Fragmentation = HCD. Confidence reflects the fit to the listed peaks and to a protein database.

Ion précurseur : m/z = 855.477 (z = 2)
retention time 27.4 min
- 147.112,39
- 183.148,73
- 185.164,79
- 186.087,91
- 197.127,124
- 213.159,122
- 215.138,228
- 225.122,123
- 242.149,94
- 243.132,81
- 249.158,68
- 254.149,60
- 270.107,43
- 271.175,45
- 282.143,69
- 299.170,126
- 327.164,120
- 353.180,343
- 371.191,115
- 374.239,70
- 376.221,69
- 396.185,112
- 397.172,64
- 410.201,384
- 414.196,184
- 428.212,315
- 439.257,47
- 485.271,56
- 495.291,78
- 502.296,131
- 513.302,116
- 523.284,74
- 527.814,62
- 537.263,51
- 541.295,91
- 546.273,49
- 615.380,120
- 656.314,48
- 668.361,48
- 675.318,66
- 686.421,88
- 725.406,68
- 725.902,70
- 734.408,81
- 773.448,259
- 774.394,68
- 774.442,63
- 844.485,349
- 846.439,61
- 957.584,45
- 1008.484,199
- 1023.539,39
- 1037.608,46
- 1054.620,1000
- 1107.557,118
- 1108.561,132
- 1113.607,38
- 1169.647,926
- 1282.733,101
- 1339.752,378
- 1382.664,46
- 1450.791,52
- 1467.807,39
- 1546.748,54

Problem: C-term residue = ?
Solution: K = lysine.

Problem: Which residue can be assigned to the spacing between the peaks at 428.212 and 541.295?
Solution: The residue mass of leucine or isoleucine (L/I) is 113.084, which matches the gap of 113.083.

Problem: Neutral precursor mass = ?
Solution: 1708.939 Da, obtained as 2 × (m/z − 1.00728).

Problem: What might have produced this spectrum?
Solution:
1) EIQGIDPIASAIQNLK [99%]

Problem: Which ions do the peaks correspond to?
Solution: 1054.620: y10; 1169.647: y11; 410.201: b4-H2O; 1339.752: y13; 844.485: y8; 353.180: b3-H2O; 428.212: b4; 773.448: y7; 215.138: a2; 414.196: int. QGID; 502.296: y4; 299.170: int. IQG; 225.122: b2-H2O; 615.380: y5; 513.302: a5; 371.191: b3; 1282.733: y12; 242.149: int. IQ; 186.087: int. QG; 541.295: b5; 686.421: y6; 243.132: b2; 734.408: y14++; 523.284: b5-H2O; 725.902: y14-NH3++; 374.239: y3; 725.406: y14-H2O++; 527.814: y10++; 485.271: y4-NH3; 1450.791: y14-NH3; 147.112: y1; 1467.807: y14

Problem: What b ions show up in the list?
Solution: b2, b3, b4 and b5.

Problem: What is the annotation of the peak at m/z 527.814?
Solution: The signal at m/z 527.814 is annotated y10++: the last 10 residues (PIASAIQNLK), charge 2+.